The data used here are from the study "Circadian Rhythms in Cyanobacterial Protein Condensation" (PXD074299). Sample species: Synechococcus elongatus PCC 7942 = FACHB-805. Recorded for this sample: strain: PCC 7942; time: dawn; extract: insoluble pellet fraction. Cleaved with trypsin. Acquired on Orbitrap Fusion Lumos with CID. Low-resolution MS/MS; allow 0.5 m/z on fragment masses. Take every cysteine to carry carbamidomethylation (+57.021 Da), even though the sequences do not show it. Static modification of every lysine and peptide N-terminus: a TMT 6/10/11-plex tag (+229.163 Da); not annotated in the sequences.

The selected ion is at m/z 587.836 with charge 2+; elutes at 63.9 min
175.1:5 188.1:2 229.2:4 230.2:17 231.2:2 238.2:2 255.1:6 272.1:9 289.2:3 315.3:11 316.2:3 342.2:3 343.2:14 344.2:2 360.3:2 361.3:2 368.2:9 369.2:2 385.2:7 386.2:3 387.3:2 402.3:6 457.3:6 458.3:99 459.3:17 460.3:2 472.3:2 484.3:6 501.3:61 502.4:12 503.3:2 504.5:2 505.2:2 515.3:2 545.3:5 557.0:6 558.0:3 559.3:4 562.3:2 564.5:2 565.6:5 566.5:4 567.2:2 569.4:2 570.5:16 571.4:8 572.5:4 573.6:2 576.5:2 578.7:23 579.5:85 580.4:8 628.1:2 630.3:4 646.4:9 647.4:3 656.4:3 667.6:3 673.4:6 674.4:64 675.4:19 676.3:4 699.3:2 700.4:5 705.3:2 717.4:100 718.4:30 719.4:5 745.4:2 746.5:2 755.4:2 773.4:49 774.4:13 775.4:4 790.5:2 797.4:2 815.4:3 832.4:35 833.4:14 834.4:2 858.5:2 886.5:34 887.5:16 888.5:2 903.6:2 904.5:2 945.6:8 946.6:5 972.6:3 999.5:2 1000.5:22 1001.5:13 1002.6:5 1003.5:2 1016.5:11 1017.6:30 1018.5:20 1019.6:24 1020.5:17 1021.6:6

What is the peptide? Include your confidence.
IDSEVLNR (confidence 99%)

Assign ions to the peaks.
- y1, 175.1
- y2-NH3, 272.1
- y2, 289.2
- a1, 315.3
- b1, 343.2
- y3-NH3, 385.2
- y3, 402.3
- b2, 458.3
- b2 M+1, 459.3
- y4-NH3, 484.3
- y4, 501.3
- y4 M+1, 502.4
- b3, 545.3
- prec-H2O++, 578.7
- y5, 630.3
- a4, 646.4
- b4-H2O, 656.4
- b4, 674.4
- b4 M+1, 675.4
- y6-NH3, 700.4
- y6, 717.4
- y6 M+1, 718.4
- a5, 745.4
- b5-H2O, 755.4
- b5, 773.4
- b5 M+1, 774.4
- y7-NH3, 815.4
- y7, 832.4
- y7 M+1, 833.4
- a6, 858.5
- b6, 886.5
- b6 M+1, 887.5
- b7, 1000.5
- b7 M+1, 1001.5

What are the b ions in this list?
b1, b2, b3, b4, b5, b6 and b7.